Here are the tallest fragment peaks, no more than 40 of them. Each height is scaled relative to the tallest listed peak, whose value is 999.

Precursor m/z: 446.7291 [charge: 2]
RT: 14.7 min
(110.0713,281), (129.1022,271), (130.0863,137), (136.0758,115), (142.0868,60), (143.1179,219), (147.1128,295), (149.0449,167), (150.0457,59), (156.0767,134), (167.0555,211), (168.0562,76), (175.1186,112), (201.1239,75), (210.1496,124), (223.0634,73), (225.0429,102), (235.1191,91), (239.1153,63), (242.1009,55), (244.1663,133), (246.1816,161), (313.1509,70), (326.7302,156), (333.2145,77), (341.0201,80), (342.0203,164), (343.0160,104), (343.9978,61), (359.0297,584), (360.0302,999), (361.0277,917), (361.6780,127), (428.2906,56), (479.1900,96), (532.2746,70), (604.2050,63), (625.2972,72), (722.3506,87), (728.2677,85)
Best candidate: GIPHDEPK - 98%
Modifications: none
Calculated mass: 891.4450 Da
Precursor error: -1.5 ppm
Intensity explained: 26%
Bond coverage: 4 of 7
From protein: Probable cytochrome P450 6a20 (Cyp6a20, Q9V773)
Residues: 30-37
Observed mass: 891.444 Da
Stretches of unproven order: G1-I2, H4-E6
Fragment matches: imm(H) at 110.0713 | y1-H2O at 129.1022 | y1-NH3 at 130.0863 | a2 at 143.1179 | y1 at 147.1128 | y2 at 244.1663 | y5^2 at 313.1509 | y6^2 at 361.6780 | internal PHDE at 479.1900 | y5 at 625.2972 | y6 at 722.3506

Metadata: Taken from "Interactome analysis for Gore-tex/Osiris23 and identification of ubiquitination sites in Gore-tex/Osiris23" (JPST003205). Material from Drosophila melanogaster was analysed. Experimental condition: strain: Schneider 2 (S2) cells; material: cultured cells; medium: Sf-900II serum-free medium. Cleaved with trypsin.